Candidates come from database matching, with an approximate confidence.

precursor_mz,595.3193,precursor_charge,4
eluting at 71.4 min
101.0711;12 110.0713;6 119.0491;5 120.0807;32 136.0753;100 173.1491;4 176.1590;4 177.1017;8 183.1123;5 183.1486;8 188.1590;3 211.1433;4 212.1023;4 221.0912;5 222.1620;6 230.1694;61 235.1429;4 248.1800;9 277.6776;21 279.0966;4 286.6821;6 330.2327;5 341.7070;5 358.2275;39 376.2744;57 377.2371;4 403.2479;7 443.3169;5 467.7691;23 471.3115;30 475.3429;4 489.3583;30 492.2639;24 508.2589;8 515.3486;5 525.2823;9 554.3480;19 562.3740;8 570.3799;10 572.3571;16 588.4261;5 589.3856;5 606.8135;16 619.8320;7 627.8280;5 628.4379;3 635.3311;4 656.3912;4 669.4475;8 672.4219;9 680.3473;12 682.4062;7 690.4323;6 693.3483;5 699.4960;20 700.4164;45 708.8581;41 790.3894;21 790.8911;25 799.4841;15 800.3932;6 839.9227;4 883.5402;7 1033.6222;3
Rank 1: [TMT6plex]-QITQVYGFYDEC[Carbamidomethyl]LRK[TMT6plex]
Est. probability: 99%
Calculated monoisotopic mass: 2377.2506 Da
Precursor error: -1.1 ppm
Share of listed intensity explained: 70%
Bond coverage: 12 of 14
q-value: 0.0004
Observed mass: 2377.248 Da
Residues whose order the peaks leave open: C12-R14
Peaks accounted for: 136.0753 imm Y, 230.1694 cleaved tag, 376.2744 y1, 700.4164 b4, 708.8581 y9^2, 358.2275 b1, 120.0807 imm F, 471.3115 b2, 790.8911 y10^2 13C, 467.7691 y5^2, 790.3894 y10^2, 554.3480 b3-H2O, 572.3571 b3, 606.8135 y7^2, 799.4841 b5, 680.3473 y8^2, 101.0711 imm Q, 525.2823 y6^2, 672.4219 a4, 682.4062 b4-H2O, 403.2479 y4^2, 330.2327 a1, 515.3486 y2-NH3, 443.3169 a2, 221.0912 int YG, 839.9227 y11^2, 279.0966 int YD, 628.4379 y3-NH3

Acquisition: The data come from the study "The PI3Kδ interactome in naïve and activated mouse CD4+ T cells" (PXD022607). Species of origin: Mus musculus. Experimental condition: material: CD4+ T cell blasts; extract: streptavidin affinity purification; mixed: p110δ-AviTag vs control pull-down, unstimulated vs TCR-stimulated. The peptides come from proteins digested with trypsin. Instrument: Q Exactive Plus; fragmentation: HCD.